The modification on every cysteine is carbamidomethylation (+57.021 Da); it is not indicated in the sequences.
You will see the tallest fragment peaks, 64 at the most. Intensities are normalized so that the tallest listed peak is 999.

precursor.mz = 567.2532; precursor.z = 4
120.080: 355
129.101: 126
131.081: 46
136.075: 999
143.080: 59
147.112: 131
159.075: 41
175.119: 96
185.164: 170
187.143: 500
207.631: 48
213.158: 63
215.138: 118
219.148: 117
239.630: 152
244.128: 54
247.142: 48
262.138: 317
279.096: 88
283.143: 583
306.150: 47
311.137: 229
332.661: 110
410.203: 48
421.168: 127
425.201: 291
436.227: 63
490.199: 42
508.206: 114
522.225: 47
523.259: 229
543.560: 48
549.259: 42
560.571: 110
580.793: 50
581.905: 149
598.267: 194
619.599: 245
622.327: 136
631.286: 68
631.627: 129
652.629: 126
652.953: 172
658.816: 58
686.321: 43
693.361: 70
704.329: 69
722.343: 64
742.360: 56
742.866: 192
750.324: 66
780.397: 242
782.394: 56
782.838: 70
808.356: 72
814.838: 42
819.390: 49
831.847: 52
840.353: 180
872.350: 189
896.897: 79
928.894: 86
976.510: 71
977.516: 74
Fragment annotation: 175.12 (y1+ +R), 239.63 (y3++ +M[+15.9949]R), 332.66 (y5++ +AD), 750.32 (y12++), 814.84 (y13++ +E), 543.56 (y13+++), 872.35 (y14++ +D), 581.91 (y14+++), 928.89 (y15++ +L), 619.60 (y15+++), 652.63 (y16+++ +V), 311.14 (b2+ +YF), 410.20 (b3+ +V), 207.63 (y3-CH4SO++), 782.84 (y13-CH4SO++), 840.35 (y14-CH4SO++), 896.90 (y15-CH4SO++), 283.14 (a2+), 120.08 (imm. F), 136.08 (imm. Y)
Possible sequences:
#1 YFVLDECDKM[+15.9949]IGDADM[+15.9949]RR [0.90]
Mods: oxidation on M10 and oxidation on M16
Molecular formula: C94H148N26O33S3
Precursor error: -1.2 ppm
Matched intensity: 44%
From protein: Spliceosome RNA helicase DDX39B homolog (hel-1, Q18212)
Location: 188-205
Taxon: Caenorhabditis elegans

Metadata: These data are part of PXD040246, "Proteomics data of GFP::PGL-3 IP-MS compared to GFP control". Species: Caenorhabditis elegans. Sample details: material: embryos; treatment: heat stress (26 °C); extract: GFP-Trap immunoprecipitation. Enzymatic digestion was performed using trypsin. Fragmentation: HCD; instrument: Orbitrap Exploris 480.